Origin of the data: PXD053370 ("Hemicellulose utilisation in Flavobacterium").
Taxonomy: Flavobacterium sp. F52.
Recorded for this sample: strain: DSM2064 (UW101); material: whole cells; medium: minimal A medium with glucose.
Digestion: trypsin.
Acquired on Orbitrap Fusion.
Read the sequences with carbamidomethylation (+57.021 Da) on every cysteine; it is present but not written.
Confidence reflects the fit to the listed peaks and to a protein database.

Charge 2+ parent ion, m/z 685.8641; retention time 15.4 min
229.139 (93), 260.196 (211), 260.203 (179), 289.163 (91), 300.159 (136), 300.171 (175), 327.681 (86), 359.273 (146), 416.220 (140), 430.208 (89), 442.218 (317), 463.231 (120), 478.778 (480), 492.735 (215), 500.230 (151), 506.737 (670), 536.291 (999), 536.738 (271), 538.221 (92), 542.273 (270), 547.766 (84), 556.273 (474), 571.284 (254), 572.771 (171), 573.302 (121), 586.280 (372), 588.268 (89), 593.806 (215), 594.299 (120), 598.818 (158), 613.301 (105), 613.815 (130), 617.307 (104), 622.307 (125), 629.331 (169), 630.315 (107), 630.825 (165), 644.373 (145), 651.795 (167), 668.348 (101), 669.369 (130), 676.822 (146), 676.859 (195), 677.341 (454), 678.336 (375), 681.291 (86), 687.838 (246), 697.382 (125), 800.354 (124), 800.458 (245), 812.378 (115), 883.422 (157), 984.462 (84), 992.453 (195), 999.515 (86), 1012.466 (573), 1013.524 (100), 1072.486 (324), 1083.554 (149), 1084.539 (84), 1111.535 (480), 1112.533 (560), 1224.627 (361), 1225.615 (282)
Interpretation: LADDRPSQEVIK
Confidence: secure, 99%
Mods: none; Precursor mass error: -4.7 ppm; Explained intensity: 51%; Backbone bonds with an ion: 10 of 11; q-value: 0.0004
Fragment annotation: y2 260.196, b3 300.159, b8++ 442.218, y8++ 478.778, b9++ 506.737, y9++ 536.291, b10-NH3++ 547.766, b10++ 556.273, b5 571.284, y10++ 593.806, y11++ 629.331, b6 668.348, precursor-H2O++ 676.859, precursor-NH3++ 677.341, y7 800.458, b8 883.422, b9 1012.466, b10 1111.535, b10 isotope 1112.533, b11 1224.627